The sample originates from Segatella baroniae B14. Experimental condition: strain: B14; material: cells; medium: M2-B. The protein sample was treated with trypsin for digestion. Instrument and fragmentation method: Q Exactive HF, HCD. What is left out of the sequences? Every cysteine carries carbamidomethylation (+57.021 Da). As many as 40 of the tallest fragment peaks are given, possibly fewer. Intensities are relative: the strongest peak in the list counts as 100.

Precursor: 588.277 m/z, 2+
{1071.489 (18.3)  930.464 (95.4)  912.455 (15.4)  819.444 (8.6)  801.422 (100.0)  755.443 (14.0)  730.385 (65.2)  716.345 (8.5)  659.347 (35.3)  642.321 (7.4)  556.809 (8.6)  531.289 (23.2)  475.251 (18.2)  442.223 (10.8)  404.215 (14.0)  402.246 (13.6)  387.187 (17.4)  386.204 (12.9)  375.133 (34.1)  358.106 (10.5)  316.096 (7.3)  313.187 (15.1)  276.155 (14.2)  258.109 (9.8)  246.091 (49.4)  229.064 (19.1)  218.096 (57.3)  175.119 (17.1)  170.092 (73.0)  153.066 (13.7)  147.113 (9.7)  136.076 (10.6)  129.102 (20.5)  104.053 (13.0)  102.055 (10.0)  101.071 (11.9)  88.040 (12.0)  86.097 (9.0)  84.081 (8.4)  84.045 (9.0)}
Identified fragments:
m/z 175.119: y1
m/z 402.246: y3
m/z 531.289: y4
m/z 659.347: y5
m/z 730.385: y6
m/z 801.422: y7
m/z 930.464: y8
m/z 246.091: b2
m/z 375.133: b3
m/z 642.321: y5-NH3
m/z 912.455: y8-H2O
m/z 229.064: b2-NH3
m/z 358.106: b3-NH3
m/z 218.096: a2
m/z 258.109: internal QE
m/z 84.045: immonium E-H2O
m/z 86.097: immonium L/I
m/z 101.071: immonium Q
m/z 102.055: immonium E
m/z 104.053: immonium M
Top hit: NMEAAQENLR [0.99]
Modifications: none | Bond coverage: 7 of 9 | From protein: Putative outer membrane efflux protein (PBR_2034, D8DWK0) | Protein's organism: Segatella baroniae | Measured neutral mass: 1174.539 Da | Order not fixed by the main ion series: N1-M2, N8-L9